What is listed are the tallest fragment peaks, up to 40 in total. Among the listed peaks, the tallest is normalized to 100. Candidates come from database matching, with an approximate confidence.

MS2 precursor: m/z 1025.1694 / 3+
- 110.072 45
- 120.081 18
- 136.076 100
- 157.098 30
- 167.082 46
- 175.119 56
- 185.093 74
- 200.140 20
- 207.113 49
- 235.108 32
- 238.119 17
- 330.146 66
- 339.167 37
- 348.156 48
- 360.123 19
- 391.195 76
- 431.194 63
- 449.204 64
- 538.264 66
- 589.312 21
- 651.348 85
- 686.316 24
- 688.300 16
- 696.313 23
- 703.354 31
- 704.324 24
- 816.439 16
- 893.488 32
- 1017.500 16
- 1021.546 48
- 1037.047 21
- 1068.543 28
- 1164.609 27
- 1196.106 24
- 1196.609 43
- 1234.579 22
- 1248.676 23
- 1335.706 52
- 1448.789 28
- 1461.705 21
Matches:
#1 YAPSYTPSAPM(+15.99)DTNLLSNIQK(+114.04)LFSER | high, 90%
Formula: C135H209N35O45S
Calculated monoisotopic mass: 3072.4863 Da
Error: +0.0 ppm
Matched intensity: 72%
Backbone bonds with an ion: 12 of 25
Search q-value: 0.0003
Source protein: Vacuolar protein sorting-associated protein 51 homolog (VPS51, Q9UID3)
Protein positions: 660-685
Taxon: Homo sapiens
Fragment matches: 120.081 immonium F, 136.076 immonium Y, 157.098 PS-CO internal, 167.082 PS-H2O internal, 175.119 y1, 185.093 PS internal, 207.113 a2, 235.108 b2, 330.146 PSY-H2O internal, 348.156 PSY internal, 360.123 PM(+15.99)D internal, 391.195 y3, 449.204 PSYT internal, 538.264 y4, 651.348 y5, 688.300 PM(+15.99)DTNL internal, 893.488 y6, 1021.546 y7, 1068.543 y17^2, 1196.106 y20^2, 1196.609 y20^2 M+1, 1248.676 y9, 1335.706 y10, 1448.789 y11

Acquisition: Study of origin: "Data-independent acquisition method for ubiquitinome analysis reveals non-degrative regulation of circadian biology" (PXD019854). The analysed material came from Homo sapiens. The sample: strain: U2OS; material: cells; treatment: MG132 (proteasome inhibitor); dose: 10 µM; time: 4 h; medium: DMEM with 10% fetal bovine serum; extract: diGly (K-ε-GG) antibody enrichment; fraction: pool P2. Proteins were digested with trypsin. Fragmentation: HCD; instrument: Q Exactive.